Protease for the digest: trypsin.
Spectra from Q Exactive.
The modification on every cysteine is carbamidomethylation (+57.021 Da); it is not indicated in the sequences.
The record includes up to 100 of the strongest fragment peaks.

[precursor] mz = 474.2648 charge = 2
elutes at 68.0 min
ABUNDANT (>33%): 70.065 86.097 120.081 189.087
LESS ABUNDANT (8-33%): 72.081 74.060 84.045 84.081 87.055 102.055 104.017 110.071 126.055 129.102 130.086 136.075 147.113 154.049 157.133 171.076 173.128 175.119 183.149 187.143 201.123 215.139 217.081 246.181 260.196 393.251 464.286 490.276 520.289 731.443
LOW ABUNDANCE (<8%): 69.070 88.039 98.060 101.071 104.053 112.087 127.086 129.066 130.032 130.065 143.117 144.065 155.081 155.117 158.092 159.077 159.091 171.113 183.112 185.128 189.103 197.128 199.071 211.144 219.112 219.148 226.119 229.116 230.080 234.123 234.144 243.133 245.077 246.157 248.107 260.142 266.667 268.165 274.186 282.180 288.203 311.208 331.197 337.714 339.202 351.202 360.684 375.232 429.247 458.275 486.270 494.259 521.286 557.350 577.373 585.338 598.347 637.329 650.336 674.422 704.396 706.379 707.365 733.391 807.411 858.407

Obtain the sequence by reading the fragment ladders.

The precursor sits at m/z 474.2648 with charge 2+, so the neutral mass is 946.515 Da.

y ladder from the C-terminus, baseline water + proton = 19.018:
y1 147.113: +128.095 = K
y2 246.181: +99.068 = V
y3 393.251: +147.070 = F
y4 464.286: +71.035 = A
y5 577.373: +113.087 = L/I
y6 674.422: +97.049 = P
y7 731.443: +57.021 = G
Going from the last y ion to the whole peptide (MH+): 216.08 = a gap that could be D + T, or E + S

That gives [216.08 Da]GPLAFVK; these steps do not settle the rest. Each L may be isoleucine.

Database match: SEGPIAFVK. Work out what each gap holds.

216.08 Da is SE, whose residues add up to 216.075.
Calculated mass 946.512 Da; observed 946.515 Da.

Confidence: near certain, 99%
Labelled peaks:
| m/z | ion |
|---|---|
| 70.065 | imm. P |
| 72.081 | imm. V |
| 84.045 | imm. E-H2O |
| 84.081 | imm. K-NH3 |
| 86.097 | imm. L/I |
| 102.055 | imm. E |
| 120.081 | imm. F |
| 127.086 | int(GP-CO) |
| 129.102 | y1-H2O |
| 130.086 | y1-NH3 |
| 147.113 | y1 |
| 155.081 | int(GP) |
| 157.133 | int(IA-CO) |
| 183.149 | int(PI-CO) |
| 185.128 | int(IA) |
| 189.087 | a2 |
| 199.071 | b2-H2O |
| 211.144 | int(PI) |
| 217.081 | b2 |
| 219.112 | int(AF) |
| 246.181 | y2 |
| 268.165 | int(GPI) |
| 282.180 | int(PIA) |
| 337.714 | y6^2 |
| 339.202 | int(GPIA) |
| 393.251 | y3 |
| 429.247 | int(PIAF) |
| 464.286 | y4 |
| 577.373 | y5 |
| 674.422 | y6 |
| 731.443 | y7 |